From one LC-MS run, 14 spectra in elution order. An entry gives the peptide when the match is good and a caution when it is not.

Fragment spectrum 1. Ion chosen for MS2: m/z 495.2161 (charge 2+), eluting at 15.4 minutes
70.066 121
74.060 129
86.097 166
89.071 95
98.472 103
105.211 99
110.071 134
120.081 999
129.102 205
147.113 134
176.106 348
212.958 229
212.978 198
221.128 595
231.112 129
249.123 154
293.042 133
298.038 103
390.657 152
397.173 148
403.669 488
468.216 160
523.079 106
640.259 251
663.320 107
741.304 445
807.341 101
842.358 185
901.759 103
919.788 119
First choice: FTTGDAM[+31.9898]SK [very likely, 85%]
Modified residues: dioxidation on M7; Explained intensity: 55%; Bond coverage: 6 of 8; Species: Bos taurus; Precursor neutral mass: 988.418 Da
Fragment matches: y1 (147.113) | y3 (397.173) | y4 (468.216) | y6 (640.259) | y7 (741.304) | y8 (842.358) | b2 (249.123) | y1-H2O (129.102) | b2-H2O (231.112) | a2 (221.128) | T immonium (74.060) | F immonium (120.081)

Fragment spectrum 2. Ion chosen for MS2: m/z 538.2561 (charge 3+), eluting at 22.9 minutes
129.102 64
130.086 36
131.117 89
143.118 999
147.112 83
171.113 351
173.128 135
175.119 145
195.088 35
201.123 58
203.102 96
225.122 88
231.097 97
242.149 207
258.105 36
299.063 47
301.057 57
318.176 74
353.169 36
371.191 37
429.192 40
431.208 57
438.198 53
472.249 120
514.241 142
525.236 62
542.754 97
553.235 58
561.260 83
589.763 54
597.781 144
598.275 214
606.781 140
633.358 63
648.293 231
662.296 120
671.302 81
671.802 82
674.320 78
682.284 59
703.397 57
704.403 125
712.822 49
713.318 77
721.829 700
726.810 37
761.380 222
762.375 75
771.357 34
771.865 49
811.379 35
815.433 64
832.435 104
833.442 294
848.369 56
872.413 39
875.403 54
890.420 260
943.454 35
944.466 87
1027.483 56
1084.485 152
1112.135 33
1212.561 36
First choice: AVTEQGHELSNEE[+14.0157]R [very likely, 85%]
Modified residues: methylation on E13; Explained intensity: 67%; Bond coverage: 12 of 13; Species: Bos taurus; Precursor neutral mass: 1611.746 Da
Fragment matches: y1 (175.119) | y2 (318.176) | y4 (561.260) | y5 (648.293) | y6 (761.380) | y7 (890.420) | y8 (1027.483) | y8++ (514.241) | y9 (1084.485) | y9++ (542.754) | y10 (1212.561) | y10++ (606.781) | y11++ (671.302) | y12++ (721.829) | y13++ (771.357) | b2 (171.113) | y7-H2O (872.413) | y10-H2O++ (597.781) | y10-NH3++ (598.275) | y11-H2O++ (662.296) | y12-H2O++ (712.822) | y12-NH3++ (713.318) | b7-H2O++ (353.169) | a2 (143.118) | int(VT-CO) (173.128) | int(GH) (195.088) | int(VT) (201.123) | int(TE-CO) (203.102) | int(TE) (231.097) | y11++ isotope (671.802) | y13++ isotope (771.865)

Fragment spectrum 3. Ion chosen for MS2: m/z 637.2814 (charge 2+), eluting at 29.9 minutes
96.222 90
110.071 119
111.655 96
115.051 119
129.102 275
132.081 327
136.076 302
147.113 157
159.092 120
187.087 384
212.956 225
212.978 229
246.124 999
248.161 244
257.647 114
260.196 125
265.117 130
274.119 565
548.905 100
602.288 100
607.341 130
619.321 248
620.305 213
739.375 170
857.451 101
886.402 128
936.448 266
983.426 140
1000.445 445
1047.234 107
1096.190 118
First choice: SWNM[+15.9949]SM[+31.9898]LQTK [very likely, 85%]
Modified residues: oxidation on M4 and dioxidation on M6; Explained intensity: 48%; Bond coverage: 4 of 9; Precursor neutral mass: 1272.548 Da
Fragment matches: y1 (147.113) | y2 (248.161) | y7 (886.402) | y8 (1000.445) | b2 (274.119) | y1-H2O (129.102) | y8-CH4SO (936.448) | y8-NH3 (983.426) | a2 (246.124) | W immonium (159.092)

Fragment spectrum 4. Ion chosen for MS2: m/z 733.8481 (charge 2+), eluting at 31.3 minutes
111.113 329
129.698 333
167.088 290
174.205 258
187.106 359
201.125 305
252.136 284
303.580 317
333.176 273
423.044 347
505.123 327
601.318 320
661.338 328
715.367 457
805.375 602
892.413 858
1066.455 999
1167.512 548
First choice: VSITC[+71.0371]SGSSNN[+0.9840]IGR [toss-up, 45%]; or VSITC[+71.0371]SGSSN[+0.9840]NIGR [toss-up, 40%]
The doubt is over which residue is modified.
Precursor neutral mass: 1465.682 Da
Fragment matches under the best match: y6 (661.338) | y8 (805.375) | y9 (892.413) | y10 (1066.455) | y11 (1167.512) | b2 (187.106) | int(SI) (201.125)

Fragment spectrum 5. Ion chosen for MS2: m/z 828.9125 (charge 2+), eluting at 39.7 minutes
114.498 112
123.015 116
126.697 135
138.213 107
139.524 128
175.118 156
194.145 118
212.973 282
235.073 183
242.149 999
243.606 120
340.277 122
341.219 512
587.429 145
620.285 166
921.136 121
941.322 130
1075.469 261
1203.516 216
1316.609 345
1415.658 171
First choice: no confident match
Precursor neutral mass: 1655.810 Da

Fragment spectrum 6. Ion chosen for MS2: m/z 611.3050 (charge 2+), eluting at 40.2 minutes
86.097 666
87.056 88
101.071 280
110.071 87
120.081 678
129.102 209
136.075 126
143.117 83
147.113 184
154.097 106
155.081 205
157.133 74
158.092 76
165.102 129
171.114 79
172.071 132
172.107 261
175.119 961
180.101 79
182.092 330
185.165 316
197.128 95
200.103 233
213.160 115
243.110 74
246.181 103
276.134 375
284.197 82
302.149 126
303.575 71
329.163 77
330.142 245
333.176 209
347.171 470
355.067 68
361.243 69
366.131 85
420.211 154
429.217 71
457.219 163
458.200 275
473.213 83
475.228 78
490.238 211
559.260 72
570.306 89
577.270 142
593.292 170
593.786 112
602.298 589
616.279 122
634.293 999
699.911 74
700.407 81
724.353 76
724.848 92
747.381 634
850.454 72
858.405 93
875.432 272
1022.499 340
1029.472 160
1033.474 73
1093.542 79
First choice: QAFQIGSPW[+31.9898]R [very likely, 90%]
Modified residues: dioxidation on W9; Explained intensity: 71%; Bond coverage: 8 of 9; Species: Bos taurus; Precursor neutral mass: 1220.595 Da
Fragment matches: y1 (175.119) | y3 (490.238) | y4 (577.270) | y5 (634.293) | y6 (747.381) | y7 (875.432) | y8 (1022.499) | y9 (1093.542) | b2 (200.103) | b3 (347.171) | b4 (475.228) | y1-NH3 (158.092) | y3-NH3 (473.213) | y4-H2O (559.260) | y5-H2O (616.279) | y7-NH3 (858.405) | y7-H2O++ (429.217) | b2-H2O (182.092) | b3-H2O (329.163) | b3-NH3 (330.142) | b4-H2O (457.219) | b4-NH3 (458.200) | b5-H2O (570.306) | b9-H2O (1029.472) | a1 (101.071) | a2 (172.107) | precursor-H2O++ (602.298) | int(IG-CO) (143.117) | int(IG) (171.114) | int(FQ) (276.134) | L/I immonium (86.097) | F immonium (120.081)

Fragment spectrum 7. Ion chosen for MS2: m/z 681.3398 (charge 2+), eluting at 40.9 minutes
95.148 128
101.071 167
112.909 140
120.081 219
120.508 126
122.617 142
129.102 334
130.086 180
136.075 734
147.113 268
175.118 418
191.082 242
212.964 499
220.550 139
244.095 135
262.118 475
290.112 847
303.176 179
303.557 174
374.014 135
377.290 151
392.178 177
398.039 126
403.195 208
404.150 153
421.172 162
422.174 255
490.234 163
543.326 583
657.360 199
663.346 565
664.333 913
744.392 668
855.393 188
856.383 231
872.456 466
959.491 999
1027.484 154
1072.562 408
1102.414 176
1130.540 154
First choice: W[+31.9898]ALSQSNPSALR [very likely, 90%]
Modified residues: dioxidation on W1; Explained intensity: 46%; Bond coverage: 7 of 11; Species: Bos taurus; Precursor neutral mass: 1360.665 Da
Fragment matches: y1 (175.118) | y5 (543.326) | y6 (657.360) | y7 (744.392) | y8 (872.456) | y9 (959.491) | y10 (1072.562) | b2 (290.112) | b3 (403.195) | b4 (490.234) | a1 (191.082) | a2 (262.118) | Q immonium (101.071)

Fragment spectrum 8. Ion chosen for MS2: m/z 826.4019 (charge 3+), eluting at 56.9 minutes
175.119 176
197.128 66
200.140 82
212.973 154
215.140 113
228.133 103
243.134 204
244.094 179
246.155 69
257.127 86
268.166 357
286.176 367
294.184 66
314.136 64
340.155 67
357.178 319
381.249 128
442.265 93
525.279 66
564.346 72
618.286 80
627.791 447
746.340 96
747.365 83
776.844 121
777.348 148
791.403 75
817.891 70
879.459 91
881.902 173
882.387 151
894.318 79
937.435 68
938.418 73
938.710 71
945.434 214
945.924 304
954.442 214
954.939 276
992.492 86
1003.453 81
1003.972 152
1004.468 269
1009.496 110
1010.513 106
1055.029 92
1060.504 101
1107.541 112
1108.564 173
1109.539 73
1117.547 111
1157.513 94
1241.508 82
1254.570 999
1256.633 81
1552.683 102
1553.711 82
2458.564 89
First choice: LENLVQQVSAEDFEKQNEEAR selected as M+1 [very likely, 90%]
Modified residues: none; Explained intensity: 38%; Bond coverage: 9 of 20; Species: Bos taurus; Precursor neutral mass: 2476.184 Da (M+1 peak)
Fragment matches: y1 (175.119) | y2 (246.155) | y5 (618.286) | y6 (746.340) | y13 (1552.683) | y13++ (776.844) | y16++ (954.442) | y17++ (1003.972) | y18++ (1060.504) | y19++ (1117.547) | b2 (243.134) | b3 (357.178) | y15-NH3++ (881.902) | y16-H2O++ (945.434) | y16-NH3++ (945.924) | b3-NH3 (340.155) | a2 (215.140) | y13++ isotope (777.348) | y16++ isotope (954.939) | y17++ isotope (1004.468)

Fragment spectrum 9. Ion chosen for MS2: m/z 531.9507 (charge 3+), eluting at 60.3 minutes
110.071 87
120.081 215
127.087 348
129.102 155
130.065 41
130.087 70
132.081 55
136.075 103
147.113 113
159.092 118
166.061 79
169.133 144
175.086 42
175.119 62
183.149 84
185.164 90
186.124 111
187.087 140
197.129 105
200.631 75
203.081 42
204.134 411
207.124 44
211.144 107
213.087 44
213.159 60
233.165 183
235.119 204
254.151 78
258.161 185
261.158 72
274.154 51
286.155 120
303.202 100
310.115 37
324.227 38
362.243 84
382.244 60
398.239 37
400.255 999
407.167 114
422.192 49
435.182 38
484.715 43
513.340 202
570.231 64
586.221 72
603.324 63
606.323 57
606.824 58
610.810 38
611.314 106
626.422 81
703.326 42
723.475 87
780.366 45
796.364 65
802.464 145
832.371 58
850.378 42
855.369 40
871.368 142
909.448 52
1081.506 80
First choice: VWPH[+15.9949]GDYPLIPVGK [likely, 65%]
Precursor neutral mass: 1592.830 Da
Fragment matches: y1 (147.113) | y2 (204.134) | y3 (303.202) | y4 (400.255) | y4++ (200.631) | y5 (513.340) | y6 (626.422) | y7 (723.475) | y7++ (362.243) | y11++ (606.323) | b2 (286.155) | b7 (871.368) | b8++ (484.715) | b9 (1081.506) | y1-H2O (129.102) | y1-NH3 (130.087) | y2-H2O (186.124) | y4-H2O (382.244) | a2 (258.161) | int(PV-CO) (169.133) | int(PL-CO) (183.149) | int(PV) (197.129) | int(PL) (211.144) | int(PVG) (254.151) | int(PLI) (324.227) | int(PH[+15.9949]GDY) (586.221) | H immonium (110.071) | Y immonium (136.075) | W immonium (159.092) | y11++ isotope (606.824)

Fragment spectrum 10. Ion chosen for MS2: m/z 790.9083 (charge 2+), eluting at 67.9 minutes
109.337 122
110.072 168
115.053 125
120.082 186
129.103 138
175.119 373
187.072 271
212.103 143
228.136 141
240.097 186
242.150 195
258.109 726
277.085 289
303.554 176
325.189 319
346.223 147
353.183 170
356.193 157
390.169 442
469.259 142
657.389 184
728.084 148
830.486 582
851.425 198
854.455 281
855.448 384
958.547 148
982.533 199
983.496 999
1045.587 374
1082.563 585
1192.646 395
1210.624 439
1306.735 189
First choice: EGAIQVQ[+0.9840]GQSLFFR [toss-up, 50%]; or EGAIQVQGQ[+0.9840]SLFFR [toss-up, 45%]
The doubt is over which residue is modified.
Species: Bos taurus; Precursor neutral mass: 1579.802 Da
Fragment matches under the best match: y1 (175.119) | y3 (469.259) | y7 (854.455) | y8 (983.496) | y9 (1082.563) | y10 (1210.624) | b2 (187.072) | b3 (258.109) | b3-H2O (240.097) | b4-H2O (353.183) | int(QV) (228.136) | int(IQ) (242.150) | F immonium (120.082)

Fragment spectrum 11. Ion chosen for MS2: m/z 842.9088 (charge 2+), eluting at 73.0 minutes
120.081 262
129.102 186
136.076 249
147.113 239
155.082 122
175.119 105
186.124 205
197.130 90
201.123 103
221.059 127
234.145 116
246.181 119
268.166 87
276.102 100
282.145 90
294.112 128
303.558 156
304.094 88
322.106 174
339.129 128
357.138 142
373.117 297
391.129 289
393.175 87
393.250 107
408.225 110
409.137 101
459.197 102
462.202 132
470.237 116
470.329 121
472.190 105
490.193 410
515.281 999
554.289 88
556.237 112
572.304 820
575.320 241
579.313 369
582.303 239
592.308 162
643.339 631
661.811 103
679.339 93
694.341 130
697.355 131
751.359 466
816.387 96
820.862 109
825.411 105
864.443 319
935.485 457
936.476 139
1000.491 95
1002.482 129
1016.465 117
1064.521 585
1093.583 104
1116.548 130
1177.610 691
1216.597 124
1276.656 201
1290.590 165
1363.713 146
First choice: M[+31.9898]GTSVLEALGDGEFVK [very likely, 90%]
Modified residues: dioxidation on M1; Explained intensity: 41%; Bond coverage: 13 of 15; Species: Bos taurus; Precursor neutral mass: 1683.803 Da
Fragment matches: y1 (147.113) | y2 (246.181) | y3 (393.250) | y5 (579.313) | y6 (694.341) | y7 (751.359) | y8 (864.443) | y9 (935.485) | y10 (1064.521) | y11 (1177.610) | y13 (1363.713) | b2 (221.059) | b3 (322.106) | b4 (409.137) | y1-H2O (129.102) | b3-H2O (304.094) | b4-H2O (391.129) | b5-H2O (490.193) | a3 (294.112) | F immonium (120.081)

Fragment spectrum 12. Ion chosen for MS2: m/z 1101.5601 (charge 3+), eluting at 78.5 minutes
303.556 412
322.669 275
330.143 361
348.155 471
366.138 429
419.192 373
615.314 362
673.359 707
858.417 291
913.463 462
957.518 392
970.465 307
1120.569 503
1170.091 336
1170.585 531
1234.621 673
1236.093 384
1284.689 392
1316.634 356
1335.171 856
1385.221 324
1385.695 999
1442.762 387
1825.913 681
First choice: EAFALTTVETGIQNPGLELTEEGINPEGSKR selected as M+2 [likely, 80%]; or EAFALTTVETGIQN[+0.9840]PGLELTEEGINPEGSKR selected as M+1 [long shot, 5%]
The extra dalton could be deamidation or an isotope peak.
Species: Bos taurus; Precursor neutral mass: 3301.658 Da (M+2 peak)
Fragment matches under the best match: y6 (673.359) | y9 (957.518) | y12 (1316.634) | y17 (1825.913) | y17++ (913.463) | y22++ (1170.091) | y23++ (1234.621) | y26++ (1385.221) | b3 (348.155) | b4 (419.192) | b11 (1120.569) | b3-H2O (330.143) | b6-H2O (615.314) | y22++ isotope (1170.585)

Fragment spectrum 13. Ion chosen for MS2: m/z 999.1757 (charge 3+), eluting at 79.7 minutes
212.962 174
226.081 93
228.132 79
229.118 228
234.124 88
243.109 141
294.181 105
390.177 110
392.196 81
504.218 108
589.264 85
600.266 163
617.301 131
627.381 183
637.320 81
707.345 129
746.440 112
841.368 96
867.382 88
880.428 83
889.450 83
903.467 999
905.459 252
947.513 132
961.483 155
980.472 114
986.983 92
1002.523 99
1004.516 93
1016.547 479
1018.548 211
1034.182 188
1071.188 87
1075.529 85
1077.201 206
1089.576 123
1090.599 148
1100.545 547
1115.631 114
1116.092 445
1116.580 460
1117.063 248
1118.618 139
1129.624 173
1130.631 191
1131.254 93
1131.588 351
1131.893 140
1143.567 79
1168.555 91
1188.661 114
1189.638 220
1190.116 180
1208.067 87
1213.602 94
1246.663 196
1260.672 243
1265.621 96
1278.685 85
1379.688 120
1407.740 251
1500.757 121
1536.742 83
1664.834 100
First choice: NFQNIFPPSATLHLSN[+0.9840]IPPSISEDDLK [long shot, 35%]
Precursor neutral mass: 2994.505 Da
Fragment matches: y10 (1100.545) | y21++ (1116.580) | y22++ (1190.116) | y23++ (1246.663) | b3 (390.177) | b4 (504.218) | b5 (617.301) | b5-NH3 (600.266) | a2 (234.124)

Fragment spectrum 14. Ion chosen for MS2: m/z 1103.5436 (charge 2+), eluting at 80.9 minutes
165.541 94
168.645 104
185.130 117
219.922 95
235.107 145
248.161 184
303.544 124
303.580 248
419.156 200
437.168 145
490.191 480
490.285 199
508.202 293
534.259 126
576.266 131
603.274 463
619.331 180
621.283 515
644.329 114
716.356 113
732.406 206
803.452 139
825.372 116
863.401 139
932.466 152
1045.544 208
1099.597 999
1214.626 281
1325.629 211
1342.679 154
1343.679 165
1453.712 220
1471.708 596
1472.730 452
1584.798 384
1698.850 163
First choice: SFSDALIEQDPQAALEELTK selected as M+1 [very likely, 90%]
Modified residues: none; Explained intensity: 73%; Bond coverage: 13 of 19; Species: Bos taurus; Precursor neutral mass: 2205.073 Da (M+1 peak)
Fragment matches: y2 (248.161) | y4 (490.285) | y5 (619.331) | y6 (732.406) | y7 (803.452) | y10 (1099.597) | y11 (1214.626) | y12 (1342.679) | y13 (1471.708) | y14 (1584.798) | b2 (235.107) | b4 (437.168) | b5 (508.202) | b6 (621.283) | b8 (863.401) | y13-H2O (1453.712) | b4-H2O (419.156) | b5-H2O (490.191) | b6-H2O (603.274) | b7-H2O (716.356) | int(AL) (185.130) | y12 isotope (1343.679)

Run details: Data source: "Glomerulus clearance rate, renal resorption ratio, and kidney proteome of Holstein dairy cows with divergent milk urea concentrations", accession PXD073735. The sample under study is from Bos taurus. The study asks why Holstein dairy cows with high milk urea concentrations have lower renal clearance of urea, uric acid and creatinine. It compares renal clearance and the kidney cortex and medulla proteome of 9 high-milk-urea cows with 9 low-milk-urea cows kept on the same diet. The sample: strain: German Holstein; material: kidney cortex and medulla; medium: total mixed ration, 15% crude protein. Protease used: trypsin. Mass spectrometer used: Q Exactive HF.